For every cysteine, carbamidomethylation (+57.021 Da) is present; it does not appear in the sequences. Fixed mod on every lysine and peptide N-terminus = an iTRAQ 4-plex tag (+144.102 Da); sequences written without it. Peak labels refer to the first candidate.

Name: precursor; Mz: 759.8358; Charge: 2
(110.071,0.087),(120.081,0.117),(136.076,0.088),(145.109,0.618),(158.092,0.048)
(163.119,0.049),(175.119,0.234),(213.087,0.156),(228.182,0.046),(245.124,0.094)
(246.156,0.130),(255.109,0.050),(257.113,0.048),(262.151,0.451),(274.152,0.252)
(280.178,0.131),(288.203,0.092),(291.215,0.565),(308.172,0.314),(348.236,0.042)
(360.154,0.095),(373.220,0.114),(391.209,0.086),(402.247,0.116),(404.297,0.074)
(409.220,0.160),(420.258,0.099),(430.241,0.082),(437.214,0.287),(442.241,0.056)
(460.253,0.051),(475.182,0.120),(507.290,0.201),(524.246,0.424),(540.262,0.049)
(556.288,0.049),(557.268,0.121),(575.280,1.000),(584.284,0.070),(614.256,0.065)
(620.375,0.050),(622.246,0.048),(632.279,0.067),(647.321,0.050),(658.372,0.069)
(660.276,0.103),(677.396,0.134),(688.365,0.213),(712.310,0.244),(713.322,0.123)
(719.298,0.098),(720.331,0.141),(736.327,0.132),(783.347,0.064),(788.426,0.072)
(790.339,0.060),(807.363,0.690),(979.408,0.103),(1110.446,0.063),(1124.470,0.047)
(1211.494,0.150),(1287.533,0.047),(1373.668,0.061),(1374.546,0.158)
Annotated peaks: y2 +RS at 262.151 | y4 +FD at 524.246 | y6 +PD at 736.327 | y7 +A at 807.363 | y9 +GD at 979.408 | y10 +M at 1110.446 | y11 +T at 1211.494 | b1 +Y at 308.172 | b2 +T at 409.220 | b3 +M at 540.262 | b5 +GD at 712.310 | b6 +A at 783.347 | y2-NH3 at 245.124 | y3-NH3 at 360.154 | y5-NH3 at 622.246 | y6-NH3 at 719.298 | y7-NH3 at 790.339 | b2-H2O at 391.209 | a1 at 280.178 | PDFD internal at 475.182 | imm(F) at 120.081 | imm(Y) at 136.076 | tag ion at 145.109
ID: YTMGDAPDFDRS, 99%
PTMs: only the fixed ones; Calculated monoisotopic mass: 1517.6578 Da; Intensity explained: 44%; Specificity: one end was not made by the enzyme

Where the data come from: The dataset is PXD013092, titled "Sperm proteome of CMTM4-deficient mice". Organism of origin: Mus musculus. Sample details: material: sperm; itraq mix: Cmtm4 knockout and wild type. Cleavage enzyme: trypsin. Instrument | Q Exactive.